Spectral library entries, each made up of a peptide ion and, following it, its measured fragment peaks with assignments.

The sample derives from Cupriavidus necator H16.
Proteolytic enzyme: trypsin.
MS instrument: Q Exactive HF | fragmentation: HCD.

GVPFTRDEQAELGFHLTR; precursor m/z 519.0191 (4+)
[149.045,18]
[155.082,8]
[157.097,14] b(2)
[167.056,12]
[173.092,9]
[175.119,15] y(1)
[177.102,19]
[183.077,5]
[187.144,6]
[201.087,15]
[201.124,5]
[205.098,6]
[215.139,5]
[217.134,26]
[221.084,5]
[223.064,5]
[229.118,11]
[239.095,6]
[245.128,8]
[262.152,7]
[263.659,33] y(4)++
[270.109,19]
[276.167,14] y(2)
[281.051,24]
[299.062,100]
[308.173,5]
[330.166,5]
[337.193,10] y(5)++
[341.182,10]
[344.977,14]
[359.029,13]
[365.704,19] y(6)++
[369.177,9]
[382.191,5]
[389.251,34] y(3)
[397.537,26]
[399.210,14]
[411.717,4]
[415.037,32]
[422.245,23] y(7)++
[423.709,8]
[437.706,13]
[441.717,4]
[464.262,7]
[473.226,13]
[475.494,10]
[475.743,16]
[477.762,6] y(8)-H2O++
[479.996,85] y(16)++++
[480.247,94] y(16)++++ 13C
[491.250,9]
[512.295,11]
[515.793,5]
[516.245,4]
[522.287,9] y(9)++
[523.750,6]
[526.310,33] y(4)
[537.747,21]
[547.276,10]
[552.612,5]
[558.285,44] y(14)+++
[580.318,8]
[593.305,22]
[595.802,25]
[601.307,5]
[601.636,11]
[607.308,64] y(15)+++
[612.314,10]
[622.798,6]
[633.987,7]
[639.659,34] y(16)+++
[644.837,14]
[667.831,4]
[673.379,16] y(5)
[675.357,17]
[676.836,17]
[706.388,7]
[730.400,63] y(6)
[746.344,5] int(PFTRDE)
[755.425,6]
[777.356,6]
[807.436,14]
[822.426,24]
[830.364,7]
[836.926,7] y(14)++
[843.484,29] y(7)
[848.391,6]
[874.407,8]
[910.460,10] y(15)++
[921.494,8]
[922.464,12]
[945.443,10]
[972.530,9] y(8)
[977.432,12]
[1036.522,5]
[1043.566,6] y(9)
[1074.486,22]
[1093.542,10]
[1147.539,5]
[1244.589,9]
Confidence: 99%

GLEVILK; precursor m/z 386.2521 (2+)
[70.066,1]
[72.082,3] imm. V
[84.045,1] imm. E-H2O
[84.081,3] imm. K-NH3
[86.097,46] imm. L/I
[102.055,5] imm. E
[120.081,4]
[129.102,6] y(1)-H2O
[130.086,4] y(1)-NH3
[143.118,100] a(2)
[147.113,14] y(1)
[171.113,21] b(2)
[183.113,1]
[185.165,1] int(VI-CO)
[199.181,2] int(IL-CO)
[201.124,3] int(EV-CO)
[204.135,1]
[210.048,1]
[213.160,3] int(VI)
[215.139,1] int(LE-CO)
[227.176,1] int(IL)
[229.118,10] int(EV)
[242.186,3] y(2)-H2O
[243.134,2] int(LE)
[257.247,1]
[260.197,20] y(2)
[296.196,1]
[300.155,4] b(3)
[324.192,3] int(LEV-H2O)
[331.131,1]
[342.203,12] int(LEV)
[357.741,1] y(6)++
[373.281,8] y(3)
[399.223,1] b(4)
[455.287,1] int(LEVI)
[472.350,8] y(4)
[488.308,1]
[583.382,2] y(5)-H2O
[601.392,12] y(5)
Confidence: 99%

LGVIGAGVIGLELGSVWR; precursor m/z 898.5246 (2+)
[129.102,5]
[136.076,18]
[147.113,4]
[159.077,3]
[171.113,9] b(2)
[173.093,4]
[174.055,4]
[175.119,16] y(1)
[183.150,3]
[185.129,8]
[185.165,6] int(VI-CO)
[187.071,4]
[197.129,5]
[213.160,3] int(VI)
[215.139,4] int(LE-CO)
[225.160,12]
[227.176,5]
[228.134,6] int(AGV)
[242.150,5] int(IGA)
[243.134,5] int(LE)
[257.162,4]
[270.181,55] b(3)
[285.156,15] int(GAGV)
[296.197,7]
[299.171,9] int(IGAG)
[299.208,4]
[302.098,17]
[318.145,6]
[327.203,12] int(GVIG)
[331.220,7]
[341.218,4] int(VIGA)
[353.219,5]
[355.270,12] a(4)
[361.198,7] y(2)
[370.245,17]
[383.266,4] b(4)
[387.187,4] int(ELGS)
[395.266,3]
[398.240,32]
[412.256,5]
[412.292,5] a(5)
[415.182,13]
[440.287,4] b(5)
[449.130,5]
[452.288,4]
[455.262,9]
[466.303,9]
[483.330,11] a(6)
[511.324,10] b(6)
[526.334,5]
[528.269,6]
[536.319,4]
[540.351,8] a(7)
[547.299,7] y(4)
[550.335,7] b(7)-H2O
[554.330,11]
[565.370,5]
[568.345,13] b(7)
[604.321,17] y(5)
[622.393,4]
[639.419,10] a(8)
[649.405,4] b(8)-H2O
[667.414,17] b(8)
[681.429,3]
[717.404,18] y(6)
[780.500,5] b(9)
[842.403,11]
[846.448,24] y(7)
[855.392,5]
[889.517,3] parent-H2O++
[934.947,14]
[940.412,4]
[959.527,16] y(8)
[970.459,6]
[998.483,4]
[1011.464,4]
[1016.554,100] y(9)
[1018.547,4]
[1025.498,4]
[1027.488,8]
[1067.999,3]
[1075.993,5]
[1084.504,11]
[1103.518,4]
[1111.570,5]
[1129.638,98] y(10)
[1141.048,8]
[1154.540,7]
[1197.057,5]
[1203.619,4]
[1205.578,4]
[1209.597,3]
[1228.706,17] y(11)
[1262.115,4]
[1267.622,7]
[1274.623,4]
[1285.727,76] y(12)
[1356.765,27] y(13)
[1413.786,97] y(14)
[1526.870,13] y(15)
Confidence: 99%

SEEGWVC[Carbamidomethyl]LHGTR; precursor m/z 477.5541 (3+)
[101.071,4]
[102.055,13] imm. E
[102.068,3]
[110.072,13] imm. H
[117.103,2]
[120.081,10]
[126.055,23]
[129.102,6]
[130.065,4]
[130.086,4]
[132.081,8]
[133.043,4] imm. C(cam)
[133.086,7]
[136.076,10]
[143.118,5]
[144.066,7]
[147.113,7]
[154.050,24]
[159.076,4] int(GT)
[159.092,47] imm. W
[169.061,3] int(EG-H2O)
[169.134,2]
[171.077,25]
[171.113,3]
[171.150,5]
[172.060,5]
[173.129,2]
[175.119,13] y(1)
[183.113,5]
[185.165,2]
[187.072,5] int(EG)
[187.087,10]
[189.087,100] a(2)
[199.071,4] b(2)-H2O
[199.144,1]
[199.180,1]
[200.140,4]
[201.123,4]
[209.547,1]
[209.559,10]
[212.103,1]
[213.087,1]
[216.114,10] int(GW-CO)
[217.082,64] b(2)
[229.118,1]
[235.627,4] y(4)++
[241.082,3] int(EE-H2O)
[244.108,25] int(GW)
[246.127,3]
[249.160,5]
[258.109,3]
[258.160,9] int(WV-CO)
[259.092,1] int(EE)
[260.107,5] int(VC[Carbamidomethyl])
[267.116,4]
[274.188,4]
[276.167,6] y(2)
[277.155,2]
[286.154,3] int(WV)
[311.171,8]
[327.147,4]
[328.115,1] b(3)-H2O
[333.188,36] y(3)
[343.176,4] int(GWV)
[346.124,4] b(3)
[355.140,11] int(EGW-H2O)
[357.177,1]
[363.671,1] y(6)-NH3++
[372.185,25] y(6)++
[373.151,12] int(EGW)
[421.719,40] y(7)++
[426.213,5]
[444.225,2]
[454.210,4]
[456.186,5]
[470.247,34] y(4)
[472.220,2] int(EGWV)
[474.267,3]
[484.183,3]
[495.257,3]
[506.245,7] y(8)-NH3++
[514.758,8] y(8)++
[521.309,2]
[543.270,22] y(9)++
[545.304,8]
[577.848,3]
[578.349,3]
[583.331,29] y(5)
[598.785,18] y(10)-H2O++
[607.789,12] y(10)++
[644.370,6]
[659.880,3]
[663.808,2]
[725.354,3] y(6)-H2O
[726.337,3] y(6)-NH3
[743.362,74] y(6)
[772.432,2]
[842.430,39] y(7)
[877.424,4]
[1028.509,2] y(8)
Confidence: 99%

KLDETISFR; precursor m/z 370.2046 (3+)
[84.045,3] imm. E-H2O
[84.081,25] imm. K-NH3
[86.097,100] imm. L/I
[91.058,6]
[101.108,1] a(1)
[102.055,2] imm. E
[112.087,1] imm. R-NH3
[115.087,1]
[116.071,1]
[120.081,3] imm. F
[129.055,1]
[129.102,8]
[145.097,2]
[158.093,4] y(1)-NH3
[167.118,4]
[175.119,24] y(1)
[185.092,1]
[185.128,5]
[187.144,2]
[197.165,2]
[205.114,4] y(3)++
[207.113,12] int(SF-CO)
[210.769,3]
[214.191,2] a(2)
[224.175,1] b(2)-H2O
[229.118,2] int(LD)
[235.108,4] int(SF)
[242.187,2] b(2)
[245.076,1] int(DE)
[253.634,2]
[257.247,1]
[262.148,1]
[266.999,4]
[268.979,2]
[271.152,3]
[276.145,1]
[280.158,1]
[282.109,2]
[285.010,36]
[285.149,2] b(5)-H2O++
[293.663,2]
[299.062,1]
[305.161,3] y(2)-NH3
[305.184,1]
[315.239,1]
[319.181,2]
[322.188,12] y(2)
[327.695,2]
[328.114,1] int(DET-H2O)
[339.039,1]
[339.202,2] b(3)-H2O
[340.185,1] b(3)-NH3
[346.125,3] int(DET)
[355.070,71]
[357.213,6] b(3)
[358.160,1] int(LDE)
[373.080,2]
[374.182,2]
[379.208,1]
[391.208,1] y(3)-H2O
[392.192,4] y(3)-NH3
[409.219,93] y(3)
[423.223,1]
[429.196,1]
[440.251,3]
[458.261,4] a(4)
[459.208,1] int(LDET)
[468.246,2] b(4)-H2O
[486.256,6] b(4)
[522.304,13] y(4)
[541.299,2]
[551.282,3]
[559.309,6] a(5)
[569.293,20] b(5)-H2O
[587.303,15] b(5)
[623.353,2] y(5)
Confidence: 99%

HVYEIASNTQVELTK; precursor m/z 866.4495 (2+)
[129.102,3] y(1)-H2O
[130.086,2] y(1)-NH3
[136.076,2] imm. Y
[138.066,3]
[147.113,6] y(1)
[164.118,5]
[192.113,3]
[209.140,85] a(2)
[210.335,4]
[215.139,1] int(LT)
[229.118,1] int(VE)
[230.150,2] y(2)-H2O
[237.135,100] b(2)
[248.161,12] y(2)
[263.139,3] int(VY)
[293.113,2] int(YE)
[361.245,8] y(3)
[382.187,16] b(3)-H2O
[392.182,3] int(VYE)
[400.198,11] b(3)
[472.276,2] y(4)-H2O
[490.287,12] y(4)
[499.239,3] b(9)-H2O++
[501.245,2] a(4)
[508.247,4] b(9)++
[511.230,2] b(4)-H2O
[529.241,21] b(4)
[563.270,4] b(10)-H2O++
[572.273,2] b(10)++
[589.355,8] y(5)
[614.332,6] a(5)
[621.809,4] b(11)++
[642.325,18] b(5)
[713.363,11] b(6)
[717.414,3] y(6)
[782.382,2] b(7)-H2O
[793.398,1] b(14)++
[800.391,4] b(7)
[818.461,6] y(7)
[826.395,2]
[843.422,2]
[849.433,2]
[857.445,7] parent-H2O++
[857.942,9] parent-NH3++
[896.428,2] b(8)-H2O
[914.437,2] b(8)
[932.508,6] y(8)
[1006.486,2]
[1015.485,3] b(9)
[1019.537,19] y(9)
[1072.565,2] y(10)-H2O
[1073.551,2] y(10)-NH3
[1090.575,32] y(10)
[1125.535,2] b(10)-H2O
[1135.528,2]
[1143.546,6] b(10)
[1203.659,16] y(11)
[1242.614,6] b(11)
[1248.616,1]
[1314.689,2] y(12)-H2O
[1332.702,17] y(12)
[1371.655,8] b(12)
[1477.754,4] y(13)-H2O
[1478.748,7] y(13)-NH3
[1484.741,3] b(13)
[1495.765,84] y(13)
[1585.785,2] b(14)
[1594.832,9] y(14)
Confidence: 99%